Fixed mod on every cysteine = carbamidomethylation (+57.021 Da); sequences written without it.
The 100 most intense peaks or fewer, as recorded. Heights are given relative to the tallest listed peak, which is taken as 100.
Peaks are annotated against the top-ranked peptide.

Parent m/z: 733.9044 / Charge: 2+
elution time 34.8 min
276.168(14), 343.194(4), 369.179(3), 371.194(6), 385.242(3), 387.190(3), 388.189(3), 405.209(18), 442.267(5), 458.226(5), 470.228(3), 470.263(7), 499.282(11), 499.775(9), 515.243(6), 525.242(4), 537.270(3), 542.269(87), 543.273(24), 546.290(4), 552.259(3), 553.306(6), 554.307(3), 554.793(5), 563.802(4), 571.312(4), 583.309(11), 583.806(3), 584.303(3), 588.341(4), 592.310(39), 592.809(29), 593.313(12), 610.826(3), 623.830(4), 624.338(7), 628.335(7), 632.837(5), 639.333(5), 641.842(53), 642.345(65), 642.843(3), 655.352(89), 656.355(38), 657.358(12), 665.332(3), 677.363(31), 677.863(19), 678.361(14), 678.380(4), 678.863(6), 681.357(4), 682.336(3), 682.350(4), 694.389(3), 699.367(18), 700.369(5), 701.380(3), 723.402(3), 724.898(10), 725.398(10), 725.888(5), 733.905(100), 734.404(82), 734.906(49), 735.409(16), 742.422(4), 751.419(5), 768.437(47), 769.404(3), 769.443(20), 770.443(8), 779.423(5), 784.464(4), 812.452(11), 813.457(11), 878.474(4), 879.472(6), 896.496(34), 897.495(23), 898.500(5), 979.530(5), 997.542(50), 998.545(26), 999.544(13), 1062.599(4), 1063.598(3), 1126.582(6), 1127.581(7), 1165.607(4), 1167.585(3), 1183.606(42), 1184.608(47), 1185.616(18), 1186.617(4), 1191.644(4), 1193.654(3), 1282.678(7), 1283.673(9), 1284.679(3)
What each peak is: 276.168 [y2] | 405.209 [y3] | 542.269 [y4] | 655.352 [y5] | 768.437 [y6] | 896.496 [y7] | 997.542 [y8] | 499.282 [y8++] | 1126.582 [y9] | 563.802 [y9++] | 1183.606 [y10] | 592.310 [y10++] | 1282.678 [y11] | 641.842 [y11++] | 677.363 [y12++] | 470.263 [b5] | 571.312 [b6] | 699.367 [b7] | 812.452 [b8] | 1062.599 [b10] | 1191.644 [b11] | 388.189 [y3-NH3] | 525.242 [y4-NH3] | 751.419 [y6-NH3] | 878.474 [y7-H2O] | 879.472 [y7-NH3] | 979.530 [y8-H2O] | 554.793 [y9-H2O++] | 1165.607 [y10-H2O] | 583.309 [y10-H2O++] | 632.837 [y11-H2O++] | 553.306 [b6-H2O] | 681.357 [b7-H2O] | 682.336 [b7-NH3] | 442.267 [a5] | 724.898 [parent-H2O++] | 725.398 [parent-NH3++] | 733.905 [parent++] | 387.190 [internal VGET] | 543.273 [y4 iso1] | 554.307 [b6-H2O iso1] | 583.806 [y10-H2O++ iso1] | 584.303 [y10-H2O++ iso2] | 592.809 [y10++ iso1] | 593.313 [y10++ iso2] | 642.345 [y11++ iso1] | 642.843 [y11++ iso2] | 656.355 [y5 iso1] | 657.358 [y5 iso2] | 677.863 [y12++ iso1] | 678.361 [y12++ iso2] | 678.863 [y12++ iso3] | 700.369 [b7 iso1] | 734.404 [parent++ iso1] | 734.906 [parent++ iso2] | 735.409 [parent++ iso3] | 769.443 [y6 iso1] | 770.443 [y6 iso2] | 813.457 [b8 iso1] | 897.495 [y7 iso1] | 898.500 [y7 iso2] | 998.545 [y8 iso1] | 999.544 [y8 iso2] | 1063.598 [b10 iso1] | 1127.581 [y9 iso1] | 1184.608 [y10 iso1] | 1185.616 [y10 iso2] | 1186.617 [y10 iso3] | 1283.673 [y11 iso1] | 1284.679 [y11 iso2]
Best match: LAVGETQIIHETR
Conf.: near certain
Mods: none
Molecular formula: C63H107N19O21
Theoretical neutral mass: 1465.7889 Da

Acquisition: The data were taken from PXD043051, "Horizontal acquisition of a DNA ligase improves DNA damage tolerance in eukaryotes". The biological source of the sample is Adineta vaga. Experimental condition: material: whole animal soluble protein extract. Proteins were proteolysed with trypsin. Acquired on timsTOF Pro.